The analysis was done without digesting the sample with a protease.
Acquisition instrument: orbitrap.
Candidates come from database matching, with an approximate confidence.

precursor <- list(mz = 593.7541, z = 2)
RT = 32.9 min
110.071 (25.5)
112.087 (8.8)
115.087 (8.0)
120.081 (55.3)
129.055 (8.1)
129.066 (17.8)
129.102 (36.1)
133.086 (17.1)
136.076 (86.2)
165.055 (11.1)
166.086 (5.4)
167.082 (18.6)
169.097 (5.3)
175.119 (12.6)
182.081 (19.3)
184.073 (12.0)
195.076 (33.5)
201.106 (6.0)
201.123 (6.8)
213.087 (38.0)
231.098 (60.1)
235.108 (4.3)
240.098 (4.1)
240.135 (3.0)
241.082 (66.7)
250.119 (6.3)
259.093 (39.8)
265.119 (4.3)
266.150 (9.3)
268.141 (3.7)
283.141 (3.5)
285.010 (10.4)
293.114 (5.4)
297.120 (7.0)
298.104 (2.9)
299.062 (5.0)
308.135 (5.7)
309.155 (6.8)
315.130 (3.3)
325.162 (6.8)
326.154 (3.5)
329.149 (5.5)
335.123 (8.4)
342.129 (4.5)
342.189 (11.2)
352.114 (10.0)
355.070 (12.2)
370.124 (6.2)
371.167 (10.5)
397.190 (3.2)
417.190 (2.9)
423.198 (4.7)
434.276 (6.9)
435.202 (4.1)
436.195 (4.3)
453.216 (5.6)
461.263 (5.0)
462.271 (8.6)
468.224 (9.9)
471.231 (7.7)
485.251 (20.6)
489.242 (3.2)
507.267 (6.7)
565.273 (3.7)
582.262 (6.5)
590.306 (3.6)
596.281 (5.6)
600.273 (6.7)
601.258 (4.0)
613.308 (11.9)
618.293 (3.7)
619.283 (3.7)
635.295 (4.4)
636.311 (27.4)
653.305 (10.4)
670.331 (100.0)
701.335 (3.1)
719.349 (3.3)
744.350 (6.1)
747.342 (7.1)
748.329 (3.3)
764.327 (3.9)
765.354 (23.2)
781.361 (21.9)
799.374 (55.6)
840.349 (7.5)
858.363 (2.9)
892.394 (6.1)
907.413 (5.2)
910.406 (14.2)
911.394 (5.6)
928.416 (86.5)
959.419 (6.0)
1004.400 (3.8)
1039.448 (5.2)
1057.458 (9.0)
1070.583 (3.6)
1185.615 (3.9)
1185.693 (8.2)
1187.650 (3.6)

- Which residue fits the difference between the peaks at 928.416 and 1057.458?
  Gap 129.042: glutamate (E), residue mass 129.043.

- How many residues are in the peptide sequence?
  9 residues.

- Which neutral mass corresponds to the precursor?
  1185.494 Da, calculated as (m/z − 1.00728) × 2.

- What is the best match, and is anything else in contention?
  EEEEGQRFY
Match confidence: almost certain, 99%

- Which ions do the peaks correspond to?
  670.33  y(5)
928.42  y(7)
136.08  Imm-Y
241.08  b(2)-H2O
231.10  a(2)
799.37  y(6)
120.08  Imm-F
259.09  b(2)
781.36  y(6)-H2O
485.25  y(3)
182.08  y(1)
910.41  y(7)-H2O
613.31  y(4)
342.19  internal GQR
653.31  y(5)-NH3
468.22  y(3)-NH3
1057.46  y(8)
112.09  Imm-R-NH3
471.23  internal EGQR
840.35  b(7)-H2O
297.12  internal EGQ-H2O
370.12  b(3)-H2O
596.28  y(4)-NH3
911.39  y(7)-NH3
329.15  y(2)
1039.45  y(8)-H2O
315.13  internal EGQ
858.36  b(7)

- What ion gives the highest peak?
  m/z 670.331 is due to y(5), that is, the last 5 residues (GQRFY), charge 1+.